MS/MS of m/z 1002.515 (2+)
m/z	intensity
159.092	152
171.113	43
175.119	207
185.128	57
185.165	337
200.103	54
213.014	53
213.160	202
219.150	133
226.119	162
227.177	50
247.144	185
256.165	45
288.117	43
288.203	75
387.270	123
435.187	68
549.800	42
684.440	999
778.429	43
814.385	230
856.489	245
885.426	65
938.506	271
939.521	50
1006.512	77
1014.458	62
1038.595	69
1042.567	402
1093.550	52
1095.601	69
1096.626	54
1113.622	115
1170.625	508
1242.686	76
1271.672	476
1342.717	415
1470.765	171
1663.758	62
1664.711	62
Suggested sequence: VFTDAQATGAWGDPTVVLR 99%
Formula: C90H138N24O28 | Theoretical neutral mass: 2003.0112 Da | Intensity explained: 65% | Backbone bonds with an ion: 11 of 18 | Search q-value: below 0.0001 | Precursor neutral mass: 2003.015 Da | Stretches of unproven order: V1-F2, T3-A5, G9-A10, G12-D13, P14-V16
Fragment assignments: 175.12 -> y1 | 288.20 -> y2 | 387.27 -> y3 | 684.44 -> y6 | 856.49 -> y8 | 1042.57 -> y9 | 1170.63 -> y11 | 1271.67 -> y12 | 1342.72 -> y13 | 1470.77 -> y14 | 247.14 -> b2 | 1095.60 -> y10-18 | 219.15 -> a2 | 200.10 -> int. AQ | 288.12 -> int. TDA | 435.19 -> int. FTDA | 159.09 -> imm(W)
Likely co-fragmented peptide: VILDRNEVVGFVSANFDDEAPEEHFR (3+, m/z 1002.15): 213.16 -> b2 | 814.39 -> y6 | 885.43 -> y7 | 939.52 -> b8 | 1014.46 -> y8 | 1038.60 -> b9 | 1242.69 -> b11

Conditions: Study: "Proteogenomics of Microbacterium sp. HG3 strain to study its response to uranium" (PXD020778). Material from Microbacterium sp. was analysed. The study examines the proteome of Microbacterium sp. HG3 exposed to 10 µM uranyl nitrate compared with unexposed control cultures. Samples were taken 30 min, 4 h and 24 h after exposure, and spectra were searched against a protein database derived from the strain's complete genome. The sample: strain: HG3. The protein sample was treated with trypsin for digestion. Mass spectrometer: Q Exactive HF.